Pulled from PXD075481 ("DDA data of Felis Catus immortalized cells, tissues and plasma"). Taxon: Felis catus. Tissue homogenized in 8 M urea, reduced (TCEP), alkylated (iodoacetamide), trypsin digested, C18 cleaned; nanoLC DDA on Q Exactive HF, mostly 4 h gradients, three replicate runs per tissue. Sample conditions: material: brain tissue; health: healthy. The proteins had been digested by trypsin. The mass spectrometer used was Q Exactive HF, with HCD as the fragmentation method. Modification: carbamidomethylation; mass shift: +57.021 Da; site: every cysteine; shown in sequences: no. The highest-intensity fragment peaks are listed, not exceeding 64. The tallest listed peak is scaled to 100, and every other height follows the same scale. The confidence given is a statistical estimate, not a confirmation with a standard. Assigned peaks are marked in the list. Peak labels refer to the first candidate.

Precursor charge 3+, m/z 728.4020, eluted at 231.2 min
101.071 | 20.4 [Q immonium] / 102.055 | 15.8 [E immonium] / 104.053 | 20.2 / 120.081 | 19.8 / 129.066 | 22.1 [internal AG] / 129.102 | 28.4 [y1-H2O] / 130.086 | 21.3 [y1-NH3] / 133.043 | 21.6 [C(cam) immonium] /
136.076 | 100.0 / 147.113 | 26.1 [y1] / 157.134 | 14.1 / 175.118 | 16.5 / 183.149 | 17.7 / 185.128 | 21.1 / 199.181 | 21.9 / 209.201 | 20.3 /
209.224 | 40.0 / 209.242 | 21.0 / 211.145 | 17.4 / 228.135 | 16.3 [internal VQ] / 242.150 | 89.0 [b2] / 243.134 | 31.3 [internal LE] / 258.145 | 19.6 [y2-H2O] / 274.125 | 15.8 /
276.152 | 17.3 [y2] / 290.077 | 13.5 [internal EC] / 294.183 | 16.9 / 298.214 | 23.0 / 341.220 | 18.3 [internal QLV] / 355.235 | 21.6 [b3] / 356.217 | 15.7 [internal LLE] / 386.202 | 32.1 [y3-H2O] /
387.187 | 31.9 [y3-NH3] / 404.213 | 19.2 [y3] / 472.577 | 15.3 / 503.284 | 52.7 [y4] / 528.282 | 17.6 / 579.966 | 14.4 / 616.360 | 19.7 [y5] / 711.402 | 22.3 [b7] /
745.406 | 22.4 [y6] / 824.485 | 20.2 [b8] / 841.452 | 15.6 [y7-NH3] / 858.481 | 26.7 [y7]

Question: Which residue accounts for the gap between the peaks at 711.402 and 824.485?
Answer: Taking the difference yields 113.083, in agreement with leucine or isoleucine (L/I), residue mass 113.084.

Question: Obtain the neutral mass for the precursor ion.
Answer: Neutral mass: 2182.184 Da; formula: (m/z − 1.00728) × 3.

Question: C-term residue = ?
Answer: Lysine (K).

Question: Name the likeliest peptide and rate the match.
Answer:
  LQLVEAGLVECLLEIVQEK (prob. 99%)

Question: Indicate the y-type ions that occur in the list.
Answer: y1, y2, y3, y4, y5, y6 and y7.

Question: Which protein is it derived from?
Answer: Rap1 GTPase-GDP dissociation stimulator 1 (RAP1GDS1, A0ABI7Y9G1), residues 259 to 277.

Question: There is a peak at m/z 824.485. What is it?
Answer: The ion at m/z 824.485 is b8, corresponding to the first 8 residues (LQLVEAGL), charge 1+.

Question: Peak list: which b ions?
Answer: b2, b3, b7 and b8.